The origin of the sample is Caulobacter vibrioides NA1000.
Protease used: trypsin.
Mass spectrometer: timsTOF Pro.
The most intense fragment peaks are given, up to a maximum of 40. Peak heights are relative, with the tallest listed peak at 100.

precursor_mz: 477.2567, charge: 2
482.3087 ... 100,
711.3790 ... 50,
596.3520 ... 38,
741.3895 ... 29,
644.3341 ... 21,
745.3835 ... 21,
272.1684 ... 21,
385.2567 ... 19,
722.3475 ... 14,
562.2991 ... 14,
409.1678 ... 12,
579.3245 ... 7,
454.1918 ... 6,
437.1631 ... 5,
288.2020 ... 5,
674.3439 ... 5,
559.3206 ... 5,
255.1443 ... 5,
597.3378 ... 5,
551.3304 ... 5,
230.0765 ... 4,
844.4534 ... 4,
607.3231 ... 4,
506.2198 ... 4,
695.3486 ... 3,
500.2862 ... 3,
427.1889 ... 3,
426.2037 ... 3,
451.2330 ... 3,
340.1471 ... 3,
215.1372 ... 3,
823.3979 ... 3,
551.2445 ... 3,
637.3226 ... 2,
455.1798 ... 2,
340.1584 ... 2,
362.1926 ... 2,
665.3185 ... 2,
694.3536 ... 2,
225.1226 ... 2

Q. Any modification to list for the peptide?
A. Negative.

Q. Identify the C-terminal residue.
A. R = arginine.

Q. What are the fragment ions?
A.
272.1684  y2+
385.2567  y3+
482.3087  y4+
596.3520  y5+
711.3790  y6+
255.1443  y2-NH3+
579.3245  y5-NH3+
694.3536  y6-NH3+
225.1226  b2-H2O+
340.1471  b3-H2O+
454.1918  b4-H2O+
455.1798  b4-NH3+
551.2445  b5-H2O+
665.3185  b6-NH3+
215.1372  a2+
230.0765  internal DN

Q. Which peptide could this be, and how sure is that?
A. ELDNPLPR
How sure: 0.99
Runners-up: none

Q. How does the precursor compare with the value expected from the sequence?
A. Referenced to the computed m/z of 477.2562, the error is +1.1 ppm.